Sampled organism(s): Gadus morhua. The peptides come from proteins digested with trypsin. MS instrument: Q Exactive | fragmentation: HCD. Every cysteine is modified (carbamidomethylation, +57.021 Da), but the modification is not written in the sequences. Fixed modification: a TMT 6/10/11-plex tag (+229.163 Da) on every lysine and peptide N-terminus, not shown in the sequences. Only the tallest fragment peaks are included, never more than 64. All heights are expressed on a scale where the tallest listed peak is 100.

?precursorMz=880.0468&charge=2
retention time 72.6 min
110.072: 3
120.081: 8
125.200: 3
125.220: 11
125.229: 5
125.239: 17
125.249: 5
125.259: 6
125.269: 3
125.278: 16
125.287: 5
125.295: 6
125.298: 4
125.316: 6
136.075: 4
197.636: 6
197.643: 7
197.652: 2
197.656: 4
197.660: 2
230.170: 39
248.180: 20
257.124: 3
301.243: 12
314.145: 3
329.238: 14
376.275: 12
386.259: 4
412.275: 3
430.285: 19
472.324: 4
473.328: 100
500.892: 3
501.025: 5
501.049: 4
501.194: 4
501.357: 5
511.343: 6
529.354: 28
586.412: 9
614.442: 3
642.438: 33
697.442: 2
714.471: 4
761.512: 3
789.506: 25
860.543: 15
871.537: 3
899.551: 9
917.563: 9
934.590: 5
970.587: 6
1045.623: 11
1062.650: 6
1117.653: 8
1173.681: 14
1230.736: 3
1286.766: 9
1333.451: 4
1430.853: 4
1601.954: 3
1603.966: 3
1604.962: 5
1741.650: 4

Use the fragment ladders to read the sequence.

The neutral mass calculated from the precursor m/z 880.0468 and charge 2+ is 1758.079 Da.

y series, reading in from the C-terminus, initial value water plus a proton (19.018):
y1 376.275: +357.257 = K(+229.16)
y2 473.328: +97.053 = P
y3 586.412: +113.084 = L/I
y4 714.471: +128.059 = Q
y6 899.551: +185.080 = a gap (could be A + N, or G + Q, in either order)
y7 970.587: +71.036 = A
y8 1117.653: +147.066 = F
y9 1230.736: +113.083 = L/I
y11 1430.853: +200.117 = a gap (could be L/I + S, or T + V, in either order)
The whole peptide (MH+) lies 328.23 above the last y ion, matching V with the terminal +229.16

b series, N-terminal end first, starting from the mass of a proton (1.007):
b1 329.238: +328.231 = V with the terminal +229.16
b2 430.285: +101.047 = T
b3 529.354: +99.069 = V
b4 642.438: +113.084 = L/I
b5 789.506: +147.068 = F
b6 860.543: +71.037 = A
b7 917.563: +57.020 = G
b8 1045.623: +128.060 = Q
b9 1173.681: +128.058 = Q
b10 1286.766: +113.085 = L/I
Between the last b ion and the whole peptide (MH+ - H2O): 454.31 = a gap (could be K(+229.16) + P, in either order)

matched_peptide = VTVLFAGQQIPK; calculated_mass = 1758.081 Da. The masses do not tell L from I, so that choice is not read from the ladders.

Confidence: 99%
Fragment annotation: 120.081 is F immonium, 230.170 is whole tag, 257.124 is internal QQ, 301.243 is a_1, 314.145 is internal GQQ, 329.238 is b_1, 376.275 is y_1, 412.275 is b_2-18, 430.285 is b_2, 473.328 is y_2, 501.357 is a_3, 511.343 is b_3-18, 529.354 is b_3, 586.412 is y_3, 614.442 is a_4, 642.438 is b_4, 697.442 is y_4-17, 714.471 is y_4, 761.512 is a_5, 789.506 is b_5, 860.543 is b_6, 871.537 is prec-17^2, 899.551 is y_6, 917.563 is b_7, 970.587 is y_7, 1045.623 is b_8, 1117.653 is y_8, 1173.681 is b_9, 1230.736 is y_9, 1286.766 is b_10, 1430.853 is y_11